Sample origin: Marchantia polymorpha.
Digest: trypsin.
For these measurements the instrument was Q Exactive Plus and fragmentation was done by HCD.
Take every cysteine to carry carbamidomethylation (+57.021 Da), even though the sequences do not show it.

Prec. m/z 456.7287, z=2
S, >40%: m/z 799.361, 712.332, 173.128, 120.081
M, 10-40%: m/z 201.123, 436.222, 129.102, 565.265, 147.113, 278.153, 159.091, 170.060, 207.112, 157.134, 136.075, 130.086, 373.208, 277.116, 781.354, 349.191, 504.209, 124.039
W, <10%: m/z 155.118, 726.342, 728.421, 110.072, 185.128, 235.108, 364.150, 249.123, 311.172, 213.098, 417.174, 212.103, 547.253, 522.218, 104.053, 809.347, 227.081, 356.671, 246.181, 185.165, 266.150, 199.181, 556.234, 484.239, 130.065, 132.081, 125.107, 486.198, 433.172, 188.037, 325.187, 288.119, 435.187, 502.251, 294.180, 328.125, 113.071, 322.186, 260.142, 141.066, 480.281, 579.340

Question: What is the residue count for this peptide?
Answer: It has 8 residues.

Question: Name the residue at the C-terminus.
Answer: Lysine, i.e. K.

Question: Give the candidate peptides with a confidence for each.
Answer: LSFESAMK, confident, 99%

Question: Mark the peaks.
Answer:
104.053 imm(M)
120.081 imm(F)
129.102 y1-H2O
130.086 y1-NH3
147.113 y1
173.128 a2
201.123 b2
207.112 int(SF-CO)
235.108 int(SF)
249.123 int(FE-CO)
260.142 y2-H2O
277.116 int(FE)
278.153 y2
288.119 int(ESA)
349.191 y3
356.671 y6++
364.150 int(SFE)
435.187 int(FESA)
436.222 y4
547.253 y5-H2O
565.265 y5
712.332 y6
781.354 y7-H2O
799.361 y7

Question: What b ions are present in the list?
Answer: b2.

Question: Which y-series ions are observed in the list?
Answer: y1, y2, y3, y4, y5, y6 and y7.

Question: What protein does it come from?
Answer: aspartate carbamoyltransferase (AXG93_1275s1060, A0A176VPE6), residues 142 to 149.